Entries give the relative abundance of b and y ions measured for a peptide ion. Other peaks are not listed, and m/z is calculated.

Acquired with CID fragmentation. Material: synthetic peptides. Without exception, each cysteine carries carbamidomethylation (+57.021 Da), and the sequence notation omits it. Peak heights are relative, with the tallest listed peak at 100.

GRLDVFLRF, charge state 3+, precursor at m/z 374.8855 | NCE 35
164.1106	1	b3++
166.0863	24	y1
214.1299	1	b2
218.1394	8	y3++
221.6241	2	b4++
271.1583	35	b5++
291.6736	100	y4++
322.1874	24	y2
327.2139	1	b3
341.2078	6	y5++
344.6925	96	b6++
398.7213	1	y6++
401.2345	14	b7++
435.2714	87	y3
442.2408	11	b4
479.2851	35	b8++
541.3093	50	b5
582.3398	43	y4
688.3777	5	b6
957.5629	1	b8

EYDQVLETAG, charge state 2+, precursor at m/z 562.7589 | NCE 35
248.1241	15	y3
293.1132	1	b2
377.1667	82	y4
408.1401	2	b3
490.2508	50	y5
536.1987	10	b4
589.3192	6	y6
635.2672	43	b5
717.3777	2	y7
748.3512	100	b6
832.4047	1	y8
877.3938	38	b7
978.4415	15	b8
995.4680	1	y9
1049.4786	1	b9

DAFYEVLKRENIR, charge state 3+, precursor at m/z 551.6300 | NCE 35
175.1190	1	y1
187.0713	3	b2
266.1479	1	y4++
288.2030	1	y2
334.1397	7	b3
344.1985	3	y5++
402.2459	1	y3
408.2459	4	y6++
464.7880	5	y7++
483.7502	1	b8++
497.2031	1	b4
514.3222	13	y8++
531.2885	2	y4
561.8007	1	b9++
578.8435	30	y9++
626.2457	2	b5
626.3220	2	b10++
660.3751	69	y10++
683.3435	1	b11++
687.3896	1	y5
725.3141	4	b6
733.9094	100	y11++
739.8856	1	b12++
769.4279	1	y12++
815.4846	1	y6
838.3981	1	b7
928.5687	1	y7
966.4931	1	b8
1251.6368	1	b10

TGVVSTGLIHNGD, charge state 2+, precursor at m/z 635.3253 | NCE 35
191.0663	1	y2
258.1448	32	b3
305.1092	4	y3
357.2133	21	b4
363.1825	1	y7++
442.1681	34	y4
444.2453	10	b5
457.2223	3	y9++
483.2744	4	b10++
506.7565	10	y10++
540.2958	19	b11++
545.2930	9	b6
555.2521	36	y5
556.2908	14	y11++
568.8066	49	b12++
584.8015	9	y12++
602.3144	8	b7
668.3362	14	y6
715.3985	10	b8
725.3577	51	y7
826.4053	37	y8
828.4825	19	b9
913.4374	100	y9
965.5414	12	b10
1012.5058	55	y10
1079.5844	1	b11
1111.5742	2	y11
1136.6058	1	b12
1168.5957	1	y12

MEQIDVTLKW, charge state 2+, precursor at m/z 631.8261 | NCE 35
205.0972	60	y1
261.0904	19	b2
333.1921	44	y2
381.2133	1	y6++
389.1489	41	b3
437.7553	1	y7++
446.2762	21	y3
502.2330	33	b4
529.7812	49	b9++
547.3239	52	y4
566.3058	9	y9++
617.2599	20	b5
646.3923	17	y5
716.3284	53	b6
761.4192	63	y6
817.3760	23	b7
874.5033	40	y7
930.4601	100	b8
1002.5618	69	y8
1058.5551	90	b9
1131.6045	9	y9

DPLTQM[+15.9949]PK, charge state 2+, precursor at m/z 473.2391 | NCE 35
147.1128	1	y1
213.0870	11	b2
244.1656	9	y2
260.1334	1	y4++
310.6573	1	y5++
326.1711	38	b3
367.1993	27	y6++
391.2010	15	y3
415.7257	28	y7++
427.2187	31	b4
519.2595	49	y4
555.2773	6	b5
620.3073	100	y5
702.3127	12	b6
733.3913	33	y6
799.3655	1	b7

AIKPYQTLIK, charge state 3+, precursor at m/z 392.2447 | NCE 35
130.6021	1	y2++
147.1128	2	y1
157.1153	37	b3++
185.1284	24	b2
187.1441	1	y3++
205.6417	1	b4++
237.6679	2	y4++
260.1969	4	y2
287.1734	2	b5++
301.6972	1	y5++
313.2234	1	b3
351.2027	17	b6++
373.2809	8	y3
383.2289	1	y6++
401.7265	2	b7++
410.2762	1	b4
431.7553	4	y7++
458.2686	2	b8++
474.3286	35	y4
495.8028	100	y8++
514.8106	2	b9++
552.3448	16	y9++
573.3395	3	b5
602.3872	3	y5
701.3981	2	b6
765.4505	1	y6
802.4457	1	b7
862.5033	1	y7
915.5298	1	b8

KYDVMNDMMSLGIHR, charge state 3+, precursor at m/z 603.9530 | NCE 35
175.1190	3	y1
204.0999	1	b3++
213.1346	1	y3++
241.6453	3	y4++
292.1656	2	b2
298.1874	5	y5++
312.1779	11	y2
319.1544	1	b5++
341.7034	13	y6++
376.1758	1	b6++
407.1925	13	b3
407.2236	13	y7++
425.2619	14	y3
433.6893	6	b7++
472.7439	16	y8++
482.2834	98	y4
499.2095	3	b8++
506.2609	7	b4
530.2573	3	y9++
564.7297	2	b9++
587.2788	10	y10++
595.3674	34	y5
608.2458	1	b10++
637.3014	6	b5
652.7991	7	y11++
664.7878	5	b11++
682.3995	62	y6
693.2985	7	b12++
702.3333	16	y12++
751.3444	6	b6
759.8467	35	y13++
813.4399	29	y7
818.3701	16	b14++
841.3784	100	y14++
866.3713	28	b7
944.4805	3	y8
997.4117	25	b8
1059.5074	2	y9
1128.4523	8	b9
1173.5503	1	y10
1215.4843	8	b10
1304.5908	1	y11
1328.5684	1	b11
1385.5898	1	b12
1498.6738	1	b13

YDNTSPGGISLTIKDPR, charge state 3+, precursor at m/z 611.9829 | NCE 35
175.1190	1	y1
194.1030	1	y3++
258.1505	1	y4++
272.1717	50	y2
279.0975	2	b2
365.2163	1	y6++
387.1987	1	y3
393.1405	1	b3
465.2744	1	y8++
494.1881	3	b4
515.2936	1	y4
550.3271	1	y10++
578.8379	1	y11++
581.2202	6	b5
627.3643	8	y12++
628.3777	7	y5
670.8802	6	y13++
678.2729	1	b6
721.4041	5	y14++
729.4254	1	y6
735.2944	1	b7
778.4255	11	y15++
781.8885	100	b15++
830.4149	1	b16++
835.9390	1	y16++
905.4000	1	b9
992.4319	1	b10
1105.5160	1	b11
1156.6685	1	y11
1206.5637	1	b12
1319.6478	1	b13